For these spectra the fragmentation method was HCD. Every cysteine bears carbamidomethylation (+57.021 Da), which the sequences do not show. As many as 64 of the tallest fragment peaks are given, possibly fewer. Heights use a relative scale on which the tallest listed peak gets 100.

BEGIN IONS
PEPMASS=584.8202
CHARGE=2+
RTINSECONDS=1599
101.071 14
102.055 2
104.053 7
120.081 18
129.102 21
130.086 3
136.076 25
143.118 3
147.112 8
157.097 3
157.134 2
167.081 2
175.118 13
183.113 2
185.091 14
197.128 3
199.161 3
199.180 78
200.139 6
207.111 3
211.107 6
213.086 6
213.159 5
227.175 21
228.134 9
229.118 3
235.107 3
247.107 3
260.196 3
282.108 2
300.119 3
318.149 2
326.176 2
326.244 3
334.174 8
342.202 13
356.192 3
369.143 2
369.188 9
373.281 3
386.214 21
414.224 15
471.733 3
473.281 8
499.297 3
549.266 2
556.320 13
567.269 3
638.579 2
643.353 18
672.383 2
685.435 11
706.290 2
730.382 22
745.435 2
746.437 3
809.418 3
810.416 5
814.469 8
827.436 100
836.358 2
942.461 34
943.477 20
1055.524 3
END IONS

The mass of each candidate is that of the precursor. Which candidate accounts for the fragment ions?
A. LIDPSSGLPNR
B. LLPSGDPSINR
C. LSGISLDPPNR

Answer: A
For the b and y ions, the match counts are 12 for A, 4 for B and 3 for C.

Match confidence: 0.99
Assigned peaks: 157.097 (int PS-CO); 167.081 (int PS-H2O); 175.118 (y1); 185.091 (int PS); 199.180 (a2); 213.086 (int DP); 227.175 (b2); 229.118 (int ID); 282.108 (int DPS-H2O); 300.119 (int DPS); 342.202 (b3); 369.188 (y3-NH3); 386.214 (y3); 414.224 (y8++); 471.733 (y9++); 499.297 (y4); 556.320 (y5); 643.353 (y6); 730.382 (y7); 809.418 (y8-H2O); 810.416 (y8-NH3); 827.436 (y8); 942.461 (y9)